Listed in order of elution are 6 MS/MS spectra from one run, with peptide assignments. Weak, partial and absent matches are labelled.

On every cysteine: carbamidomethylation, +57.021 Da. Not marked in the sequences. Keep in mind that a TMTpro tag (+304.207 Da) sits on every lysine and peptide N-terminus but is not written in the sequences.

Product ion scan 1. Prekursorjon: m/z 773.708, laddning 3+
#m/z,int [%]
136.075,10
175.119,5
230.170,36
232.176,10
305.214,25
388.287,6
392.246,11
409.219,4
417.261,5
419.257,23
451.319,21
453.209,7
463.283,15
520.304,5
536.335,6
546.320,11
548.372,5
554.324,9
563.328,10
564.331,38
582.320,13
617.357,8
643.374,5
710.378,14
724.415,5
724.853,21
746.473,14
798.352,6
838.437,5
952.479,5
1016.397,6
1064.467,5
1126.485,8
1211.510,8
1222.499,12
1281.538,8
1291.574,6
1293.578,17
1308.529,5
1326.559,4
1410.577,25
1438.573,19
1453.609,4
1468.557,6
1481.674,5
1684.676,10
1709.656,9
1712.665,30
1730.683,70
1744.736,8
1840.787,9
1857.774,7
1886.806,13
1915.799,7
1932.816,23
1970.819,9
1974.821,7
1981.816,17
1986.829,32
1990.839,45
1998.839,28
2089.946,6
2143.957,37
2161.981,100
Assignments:
305.214: intact tag
419.257: b1+
451.319: y1+
710.378: b3+
582.320: b2+
136.075: imm Y
554.324: a2+
1481.674: y10+
724.415: y4+
838.437: b4+
952.479: b5+
Best match: NYQQNYQNSESGEK + a sodium ion in place of a proton (+21.982 Da) (site open) (about even)

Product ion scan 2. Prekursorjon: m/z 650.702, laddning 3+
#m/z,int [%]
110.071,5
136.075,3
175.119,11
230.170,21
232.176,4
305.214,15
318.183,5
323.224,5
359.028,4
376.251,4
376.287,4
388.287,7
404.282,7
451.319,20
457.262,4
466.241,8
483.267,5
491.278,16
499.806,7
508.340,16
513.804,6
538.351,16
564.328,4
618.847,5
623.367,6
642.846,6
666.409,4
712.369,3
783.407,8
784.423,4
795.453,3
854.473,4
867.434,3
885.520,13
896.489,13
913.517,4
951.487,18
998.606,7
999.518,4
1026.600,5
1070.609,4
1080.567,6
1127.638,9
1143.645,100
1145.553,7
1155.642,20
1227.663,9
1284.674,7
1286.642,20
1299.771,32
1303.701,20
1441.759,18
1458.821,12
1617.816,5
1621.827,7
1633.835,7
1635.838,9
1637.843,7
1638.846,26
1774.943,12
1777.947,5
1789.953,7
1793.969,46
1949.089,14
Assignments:
451.319: y1+
1155.642: b7+
538.351: y2+
305.214: intact tag
896.489: b5-NH3+
885.520: a5+
783.407: b4-NH3+
998.606: a6+
1284.674: b8+
642.846: b8++
513.804: b6++
110.071: imm H
1026.600: b6+
457.262: b5++
666.409: y3+
913.517: b5+
712.369: b3-NH3+
795.453: y4+
Best match: RDH[Oxidation]ALLEEQSK (more likely than not)

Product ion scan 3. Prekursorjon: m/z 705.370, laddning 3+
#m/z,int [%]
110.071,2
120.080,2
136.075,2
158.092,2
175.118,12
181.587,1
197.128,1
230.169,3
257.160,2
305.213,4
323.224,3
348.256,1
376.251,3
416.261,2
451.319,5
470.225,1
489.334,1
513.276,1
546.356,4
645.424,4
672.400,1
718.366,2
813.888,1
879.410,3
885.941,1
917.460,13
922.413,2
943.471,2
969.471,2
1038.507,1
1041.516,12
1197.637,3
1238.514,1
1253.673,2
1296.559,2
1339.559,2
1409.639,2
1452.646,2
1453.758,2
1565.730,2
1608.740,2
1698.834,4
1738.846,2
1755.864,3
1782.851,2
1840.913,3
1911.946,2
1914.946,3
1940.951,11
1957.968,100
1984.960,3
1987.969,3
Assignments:
917.460: y9+
175.118: y1+
305.213: intact tag
546.356: b3+
645.424: b4+
1698.834: b15+
1840.913: b17+
376.251: b1+
1197.637: b10+
1452.646: y15-NH3+
158.092: y1-NH3+
1608.740: y17-NH3+
718.366: y7+
1339.559: y14-NH3+
416.261: y4+
257.160: y2-NH3+
1453.758: b13+
1738.846: y18+
513.276: y5-NH3+
489.334: b2+
348.256: a1+
1238.514: y13-NH3+
Best match: AIGVLTSGGDAQGMNAAVR with a sodium ion in place of a proton (+21.982 Da); the site is not settled (highly likely)

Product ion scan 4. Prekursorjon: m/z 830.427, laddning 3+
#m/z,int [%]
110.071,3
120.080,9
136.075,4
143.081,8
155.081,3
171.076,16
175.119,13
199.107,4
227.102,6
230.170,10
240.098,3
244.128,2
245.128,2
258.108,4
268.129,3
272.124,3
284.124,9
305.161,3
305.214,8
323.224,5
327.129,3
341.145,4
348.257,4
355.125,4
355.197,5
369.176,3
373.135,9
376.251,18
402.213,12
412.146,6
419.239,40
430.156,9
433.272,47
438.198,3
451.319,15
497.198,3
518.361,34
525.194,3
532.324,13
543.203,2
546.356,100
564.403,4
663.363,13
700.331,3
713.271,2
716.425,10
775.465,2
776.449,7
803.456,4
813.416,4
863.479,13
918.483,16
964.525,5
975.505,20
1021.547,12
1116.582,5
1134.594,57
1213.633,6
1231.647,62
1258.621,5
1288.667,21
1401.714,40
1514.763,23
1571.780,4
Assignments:
546.356: b3+
1231.647: y11+
1134.594: y10+
433.272: b2+
419.239: y3+
1401.714: y13+
518.361: a3+
1514.763: y14+
1288.667: y12+
975.505: b8+
376.251: b1+
171.076: int. P[Oxidation]G
918.483: b7+
532.324: y4+
663.363: y5+
175.119: y1+
863.479: y7+
1021.547: y9+
402.213: y3-NH3+
716.425: b5+
430.156: int. P[Oxidation]GSDG
284.124: int. GP[Oxidation]P[Oxidation]
373.135: int. P[Oxidation]GSD
120.080: imm F
305.214: intact tag
143.081: int. P[Oxidation]G-CO
776.449: y6+
227.102: int. P[Oxidation]P[Oxidation]
1213.633: y11-H2O+
964.525: y8+
1258.621: b11+
1116.582: y10-H2O+
258.108: int. P[Oxidation]GS
1571.780: y15+
348.257: a1+
803.456: b6+
199.107: int. P[Oxidation]P[Oxidation]-CO
341.145: int. GP[Oxidation]P[Oxidation]G
240.098: int. P[Oxidation]GS-H2O
155.081: int. GP
369.176: int. PP[Oxidation]GT
305.161: y2-NH3+
268.129: int. P[Oxidation]GP
272.124: int. P[Oxidation]GT
438.198: int. P[Oxidation]GPP[Oxidation]G
245.128: int. PF
543.203: int. P[Oxidation]GSDGP[Oxidation]
775.465: a6+
Best match: AGLP[Oxidation]GSDGP[Oxidation]P[Oxidation]GPP[Oxidation]GTSLMLPFR (more likely than not)

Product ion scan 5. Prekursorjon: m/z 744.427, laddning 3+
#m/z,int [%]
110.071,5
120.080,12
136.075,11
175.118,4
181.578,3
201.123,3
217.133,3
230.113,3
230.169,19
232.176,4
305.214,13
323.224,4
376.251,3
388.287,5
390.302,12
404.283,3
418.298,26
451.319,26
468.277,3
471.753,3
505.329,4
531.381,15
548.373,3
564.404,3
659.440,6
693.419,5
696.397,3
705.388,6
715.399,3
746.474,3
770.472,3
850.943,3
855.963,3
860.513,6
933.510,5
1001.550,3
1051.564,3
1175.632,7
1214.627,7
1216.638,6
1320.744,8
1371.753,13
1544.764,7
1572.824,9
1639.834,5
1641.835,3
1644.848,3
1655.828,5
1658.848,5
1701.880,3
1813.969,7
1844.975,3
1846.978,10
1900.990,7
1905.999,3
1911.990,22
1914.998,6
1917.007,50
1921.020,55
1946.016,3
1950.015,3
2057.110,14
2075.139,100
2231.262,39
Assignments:
2231.262: parent+
418.298: b1+
451.319: y1+
531.381: b2+
1371.753: y10+
305.214: intact tag
120.080: imm F
390.302: a1+
1572.824: y12+
1320.744: b9+
1813.969: y14+
1175.632: y8+
659.440: b3+
860.513: b5+
693.419: y4+
505.329: y2-NH3+
850.943: y13++
746.474: b4+
Best match: LLQSNPVLEAFGNAK with a sodium ion in place of a proton (+21.982 Da); the site is not settled (highly likely)

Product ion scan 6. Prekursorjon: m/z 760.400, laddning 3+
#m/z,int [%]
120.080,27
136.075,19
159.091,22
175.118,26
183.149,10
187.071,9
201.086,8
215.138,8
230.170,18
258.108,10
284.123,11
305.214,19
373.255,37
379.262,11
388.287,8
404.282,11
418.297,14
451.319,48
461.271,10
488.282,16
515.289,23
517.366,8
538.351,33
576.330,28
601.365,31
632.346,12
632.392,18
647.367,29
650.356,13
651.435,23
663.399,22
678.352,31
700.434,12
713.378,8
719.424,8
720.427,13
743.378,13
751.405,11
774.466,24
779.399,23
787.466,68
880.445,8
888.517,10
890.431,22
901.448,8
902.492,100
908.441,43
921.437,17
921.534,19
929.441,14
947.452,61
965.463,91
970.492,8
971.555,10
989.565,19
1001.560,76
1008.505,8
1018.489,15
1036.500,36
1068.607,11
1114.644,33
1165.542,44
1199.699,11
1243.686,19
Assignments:
902.492: y8+
965.463: b6+
1001.560: y9+
787.466: y7+
947.452: b6-H2O+
1165.542: b8+
908.441: b5+
373.255: y3+
1036.500: b7+
1114.644: y10+
601.365: y5+
678.352: b3+
175.118: y1+
515.289: b2+
779.399: b4+
890.431: b5-H2O+
1243.686: y11+
136.075: imm Y
305.214: intact tag
488.282: y4+
1018.489: b7-H2O+
650.356: a3+
700.434: y6+
751.405: a4+
258.108: int. EGA
187.071: int. EG
201.086: int. AE
880.445: a5+
1008.505: a7+
Best match: GH[Oxidation]YTEGAELVDSVLDVVR (more likely than not)

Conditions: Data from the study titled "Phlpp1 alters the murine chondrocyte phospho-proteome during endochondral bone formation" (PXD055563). Origin (species): Mus musculus. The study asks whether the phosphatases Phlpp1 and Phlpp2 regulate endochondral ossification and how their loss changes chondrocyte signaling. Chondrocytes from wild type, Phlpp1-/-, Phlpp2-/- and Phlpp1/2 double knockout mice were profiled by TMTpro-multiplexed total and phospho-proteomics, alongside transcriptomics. The sample: material: chondrocytes; extract: total protein (unenriched); fraction: 09. Cleavage enzyme: trypsin. Acquisition was done on Orbitrap Fusion Lumos.